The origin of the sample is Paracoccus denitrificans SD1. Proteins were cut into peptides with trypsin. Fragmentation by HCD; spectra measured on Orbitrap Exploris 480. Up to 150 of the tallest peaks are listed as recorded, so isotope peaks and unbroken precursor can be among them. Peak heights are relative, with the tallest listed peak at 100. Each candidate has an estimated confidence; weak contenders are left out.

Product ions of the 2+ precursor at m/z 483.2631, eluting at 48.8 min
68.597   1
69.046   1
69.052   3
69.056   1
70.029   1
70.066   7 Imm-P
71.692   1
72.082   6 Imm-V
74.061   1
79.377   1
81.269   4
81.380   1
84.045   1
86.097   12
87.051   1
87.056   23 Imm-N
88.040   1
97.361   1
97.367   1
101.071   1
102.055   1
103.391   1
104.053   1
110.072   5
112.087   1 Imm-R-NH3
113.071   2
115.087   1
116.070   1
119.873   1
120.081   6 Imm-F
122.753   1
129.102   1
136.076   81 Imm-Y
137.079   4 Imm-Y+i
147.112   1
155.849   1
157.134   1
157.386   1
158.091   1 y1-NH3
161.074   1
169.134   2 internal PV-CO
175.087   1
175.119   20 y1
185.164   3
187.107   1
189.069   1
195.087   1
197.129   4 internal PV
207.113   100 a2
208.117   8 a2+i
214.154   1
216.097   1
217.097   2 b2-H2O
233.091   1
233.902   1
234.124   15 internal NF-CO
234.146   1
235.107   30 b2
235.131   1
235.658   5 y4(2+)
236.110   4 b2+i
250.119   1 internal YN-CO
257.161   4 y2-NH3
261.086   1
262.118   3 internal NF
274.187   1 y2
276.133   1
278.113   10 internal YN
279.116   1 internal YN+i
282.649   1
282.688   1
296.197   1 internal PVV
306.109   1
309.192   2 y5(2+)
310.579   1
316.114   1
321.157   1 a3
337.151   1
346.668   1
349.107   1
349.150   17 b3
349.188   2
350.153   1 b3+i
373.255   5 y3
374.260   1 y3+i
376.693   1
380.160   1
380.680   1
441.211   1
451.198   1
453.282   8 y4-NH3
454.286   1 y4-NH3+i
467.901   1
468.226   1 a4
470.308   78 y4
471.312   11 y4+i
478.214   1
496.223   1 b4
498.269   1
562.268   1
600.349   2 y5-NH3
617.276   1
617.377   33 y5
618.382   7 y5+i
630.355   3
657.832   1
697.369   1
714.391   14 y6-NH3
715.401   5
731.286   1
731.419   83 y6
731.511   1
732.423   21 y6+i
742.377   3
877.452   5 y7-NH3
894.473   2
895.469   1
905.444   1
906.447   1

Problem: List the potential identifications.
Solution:
1. AYNFPVVR 0.99

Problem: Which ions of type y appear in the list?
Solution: y1, y2, y3, y4, y5 and y6.